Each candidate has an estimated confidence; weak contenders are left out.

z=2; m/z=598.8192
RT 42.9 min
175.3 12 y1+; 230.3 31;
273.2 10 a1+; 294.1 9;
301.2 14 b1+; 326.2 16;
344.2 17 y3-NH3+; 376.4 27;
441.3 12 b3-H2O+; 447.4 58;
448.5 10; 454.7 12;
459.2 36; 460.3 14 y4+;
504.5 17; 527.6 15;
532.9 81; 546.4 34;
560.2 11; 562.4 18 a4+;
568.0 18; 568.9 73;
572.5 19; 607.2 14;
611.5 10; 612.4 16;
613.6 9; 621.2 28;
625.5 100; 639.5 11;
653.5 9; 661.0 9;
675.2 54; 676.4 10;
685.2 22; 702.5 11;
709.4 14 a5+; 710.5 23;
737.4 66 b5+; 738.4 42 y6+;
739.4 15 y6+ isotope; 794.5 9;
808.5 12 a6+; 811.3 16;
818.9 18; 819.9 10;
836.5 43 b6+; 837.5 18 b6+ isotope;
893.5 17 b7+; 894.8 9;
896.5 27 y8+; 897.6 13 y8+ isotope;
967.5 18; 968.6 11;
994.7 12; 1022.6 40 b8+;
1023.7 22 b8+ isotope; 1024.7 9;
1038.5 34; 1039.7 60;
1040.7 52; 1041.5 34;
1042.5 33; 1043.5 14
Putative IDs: {"[TMT6plex]-AGTMFVGER": "99%"}
Modifications: a TMT 6/10/11-plex tag on the N-terminus
Chemical formula: C49[13C]4H86N13[15N]O15S
Calculated monoisotopic mass: 1195.6222 Da
Matched intensity: 27%
Backbone bonds with an ion: 6 of 8
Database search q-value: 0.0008
Protein match: DUF2061 domain-containing protein (PCAL00307_LOCUS22340, A0A7S4A8I7)
Position in protein: 77-85
Stretches of unproven order: G2-T3, M4-F5

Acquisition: The sample originates from Pelagomonas calceolata. Sample details: strain: CCMP1756; material: cells; medium: Aquil synthetic seawater; mixed conditions: iron replete, deplete and resupply at high and low light, day and night, plus pooled reference; fraction: 9. The protease used was trypsin. Tandem mass spectra were obtained on LTQ Orbitrap Velos by means of CID fragmentation. Fragments were measured at unit resolution, so match them within 0.5 m/z.